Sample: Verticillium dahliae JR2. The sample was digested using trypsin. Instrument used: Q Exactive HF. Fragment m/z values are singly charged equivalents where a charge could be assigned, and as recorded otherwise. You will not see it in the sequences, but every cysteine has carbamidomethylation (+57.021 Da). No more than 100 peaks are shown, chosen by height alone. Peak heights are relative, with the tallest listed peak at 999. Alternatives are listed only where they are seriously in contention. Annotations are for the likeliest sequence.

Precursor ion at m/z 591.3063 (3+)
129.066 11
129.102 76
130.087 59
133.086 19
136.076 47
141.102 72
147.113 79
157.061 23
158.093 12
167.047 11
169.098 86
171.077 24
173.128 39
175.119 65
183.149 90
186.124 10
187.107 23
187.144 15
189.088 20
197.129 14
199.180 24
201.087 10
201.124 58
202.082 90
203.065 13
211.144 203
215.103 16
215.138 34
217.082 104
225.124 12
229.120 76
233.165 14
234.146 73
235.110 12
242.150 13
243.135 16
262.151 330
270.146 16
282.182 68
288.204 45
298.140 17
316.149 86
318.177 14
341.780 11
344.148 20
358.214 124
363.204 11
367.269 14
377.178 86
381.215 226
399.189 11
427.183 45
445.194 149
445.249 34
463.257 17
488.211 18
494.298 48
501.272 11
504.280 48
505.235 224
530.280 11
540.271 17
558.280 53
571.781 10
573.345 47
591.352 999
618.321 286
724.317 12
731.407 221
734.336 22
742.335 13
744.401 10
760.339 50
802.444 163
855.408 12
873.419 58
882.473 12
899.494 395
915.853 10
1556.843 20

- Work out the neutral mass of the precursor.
  Taking the proton mass 1.00728 off the m/z and then multiplying by 3 gives 1770.897 Da.

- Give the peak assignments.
  175.119	y1
262.151	y2
377.178	y3
505.235	y4
618.321	y5
731.407	y6
802.444	y7
899.494	y8
217.082	b2
316.149	b3
445.194	b4
558.280	b5
760.339	b7
873.419	b8
158.093	y1-NH3
488.211	y4-NH3
882.473	y8-NH3
298.140	b3-H2O
427.183	b4-H2O
540.271	b5-H2O
742.335	b7-H2O
855.408	b8-H2O
189.088	a2
530.280	a5
141.102	int PA-CO
169.098	int PA
173.128	int IS-CO
183.149	int LP-CO
187.107	int DV-CO
201.124	int IS
203.065	int SD
211.144	int LP
215.103	int DV
215.138	int EI-CO
225.124	int EI-H2O
229.120	int VE
242.150	int LQ
243.135	int EI
282.182	int LPA
344.148	int DVE

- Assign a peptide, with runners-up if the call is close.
  TDVEISDLPALLQDSR, probability 99%

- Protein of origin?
  Phenol 2-monooxygenase (BJF96_g2031, A0AA44WNP4), residues 563 to 578 (shared; other genes: 1).

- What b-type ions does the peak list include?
  b2, b3, b4, b5, b7 and b8.